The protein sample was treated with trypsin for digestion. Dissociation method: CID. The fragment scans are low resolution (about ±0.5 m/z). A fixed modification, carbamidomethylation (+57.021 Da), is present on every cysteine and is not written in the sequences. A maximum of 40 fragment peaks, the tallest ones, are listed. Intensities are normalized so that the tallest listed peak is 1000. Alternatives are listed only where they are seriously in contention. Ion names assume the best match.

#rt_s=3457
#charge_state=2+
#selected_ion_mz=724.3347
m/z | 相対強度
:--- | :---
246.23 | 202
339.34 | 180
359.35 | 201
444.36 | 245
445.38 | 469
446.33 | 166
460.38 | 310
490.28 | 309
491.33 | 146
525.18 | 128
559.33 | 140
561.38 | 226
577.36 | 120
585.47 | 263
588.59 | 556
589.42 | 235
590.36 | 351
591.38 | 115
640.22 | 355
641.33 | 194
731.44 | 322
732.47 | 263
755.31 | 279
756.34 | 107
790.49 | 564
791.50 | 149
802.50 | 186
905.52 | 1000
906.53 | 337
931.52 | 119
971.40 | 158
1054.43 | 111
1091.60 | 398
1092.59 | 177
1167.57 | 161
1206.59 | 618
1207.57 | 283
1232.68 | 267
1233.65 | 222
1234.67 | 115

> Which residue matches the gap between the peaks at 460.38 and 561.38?
Delta = 101.00; match: threonine (T) (residue mass 101.05).

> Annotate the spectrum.
y2 = 246.23, y3 = 359.35, y4 = 460.38, y5 = 561.38, y7 = 790.49, y8 = 905.52, y10 = 1091.60, y11 = 1206.59, b3-H2O = 339.34, b5-H2O = 525.18, b7-H2O = 755.31, b9-NH3 = 971.40, y7 isotope = 791.50, y8 isotope = 906.53, y10 isotope = 1092.59, y11 isotope = 1207.57

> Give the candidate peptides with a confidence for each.
* QLDGEDDNTTIAR	99%

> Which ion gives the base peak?
At m/z 905.52 the ion is y8, which denotes the last 8 residues (DDNTTIAR), charge 1+.